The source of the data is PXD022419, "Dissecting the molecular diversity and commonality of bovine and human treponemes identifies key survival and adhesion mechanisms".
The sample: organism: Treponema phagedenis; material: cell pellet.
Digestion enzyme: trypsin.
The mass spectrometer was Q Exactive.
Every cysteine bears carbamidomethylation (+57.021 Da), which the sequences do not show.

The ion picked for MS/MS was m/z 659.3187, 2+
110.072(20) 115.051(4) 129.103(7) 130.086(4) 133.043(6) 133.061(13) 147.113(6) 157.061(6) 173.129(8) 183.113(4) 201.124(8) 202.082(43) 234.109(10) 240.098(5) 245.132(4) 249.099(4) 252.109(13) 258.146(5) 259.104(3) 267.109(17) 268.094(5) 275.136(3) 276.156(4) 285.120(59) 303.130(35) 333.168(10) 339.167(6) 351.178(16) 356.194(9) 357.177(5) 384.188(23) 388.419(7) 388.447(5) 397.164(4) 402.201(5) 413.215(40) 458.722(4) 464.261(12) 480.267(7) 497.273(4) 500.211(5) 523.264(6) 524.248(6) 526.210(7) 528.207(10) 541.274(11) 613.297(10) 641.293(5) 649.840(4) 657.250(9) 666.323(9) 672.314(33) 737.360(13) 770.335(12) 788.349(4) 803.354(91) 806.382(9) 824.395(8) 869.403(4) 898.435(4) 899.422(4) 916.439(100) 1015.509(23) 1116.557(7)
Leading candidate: SNTVIMMQHEK, probability 0.99
Modifications: none
Monoisotopic mass: 1316.6217 Da
Precursor mass error: +0.9 ppm
Backbone bonds with an ion: 9 of 10
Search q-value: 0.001
Neutral mass: 1316.623 Da
Peptide ends: one end was not made by the enzyme
Order taken from the database: S1-N2
Marked peaks: 916.439 is y7, 803.354 is y6, 285.120 is b3-H2O, 202.082 is b2, 413.215 is y3, 303.130 is b3, 672.314 is y5, 1015.509 is y8, 384.188 is b4-H2O, 110.072 is imm H, 267.109 is internal HE, 541.274 is y4, 528.207 is internal MMQH, 173.129 is internal TV-CO, 201.124 is internal TV, 1116.557 is y9, 526.210 is internal MQHE, 129.103 is y1-H2O, 147.113 is y1, 524.248 is y4-NH3, 523.264 is y4-H2O, 258.146 is y2-H2O, 402.201 is b4, 898.435 is y7-H2O, 130.086 is y1-NH3, 497.273 is b5-H2O, 183.113 is internal TV-H2O, 458.722 is y7²⁺, 276.156 is y2, 397.164 is internal MQH, 245.132 is internal IM, 249.099 is internal HE-H2O, 275.136 is a3